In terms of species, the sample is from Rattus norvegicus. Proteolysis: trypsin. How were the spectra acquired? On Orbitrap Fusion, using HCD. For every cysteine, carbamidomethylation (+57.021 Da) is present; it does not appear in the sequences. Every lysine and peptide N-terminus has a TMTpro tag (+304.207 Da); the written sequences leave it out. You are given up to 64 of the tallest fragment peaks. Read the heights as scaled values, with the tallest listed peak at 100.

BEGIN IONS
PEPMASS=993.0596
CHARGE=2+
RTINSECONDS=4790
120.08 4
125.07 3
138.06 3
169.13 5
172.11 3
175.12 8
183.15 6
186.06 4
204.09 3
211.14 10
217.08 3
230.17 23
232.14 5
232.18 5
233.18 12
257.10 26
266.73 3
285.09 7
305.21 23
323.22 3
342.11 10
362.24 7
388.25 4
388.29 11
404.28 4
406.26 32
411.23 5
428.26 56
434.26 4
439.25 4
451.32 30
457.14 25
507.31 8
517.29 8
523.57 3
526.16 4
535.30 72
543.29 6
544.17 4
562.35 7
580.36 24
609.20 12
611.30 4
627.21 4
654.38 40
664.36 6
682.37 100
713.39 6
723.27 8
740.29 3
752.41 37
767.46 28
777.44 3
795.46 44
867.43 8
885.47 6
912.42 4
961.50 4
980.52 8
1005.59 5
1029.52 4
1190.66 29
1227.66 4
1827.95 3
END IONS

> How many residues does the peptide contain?
12 amino acid residues.

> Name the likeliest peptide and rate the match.
TEFIPLLDGDEK
Match confidence: 99%

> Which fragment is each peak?
120.08 F immonium, 183.15 int. IP-CO, 211.14 int. IP, 305.21 whole tag, 406.26 b(1), 439.25 int. PLLD, 451.32 y(1), 507.31 a(2), 517.29 b(2)-H2O, 535.30 b(2), 562.35 y(2)-H2O, 580.36 y(2), 611.30 int. PLLDGD, 654.38 a(3), 664.36 b(3)-H2O, 682.37 b(3), 752.41 y(4), 767.46 a(4), 777.44 b(4)-H2O, 795.46 b(4), 867.43 y(5), 980.52 y(6), 1005.59 b(6), 1190.66 y(8)

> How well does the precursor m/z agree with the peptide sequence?
The mass error is +1.6 ppm, as the calculated m/z is 993.0580.

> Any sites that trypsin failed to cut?
No missed sites.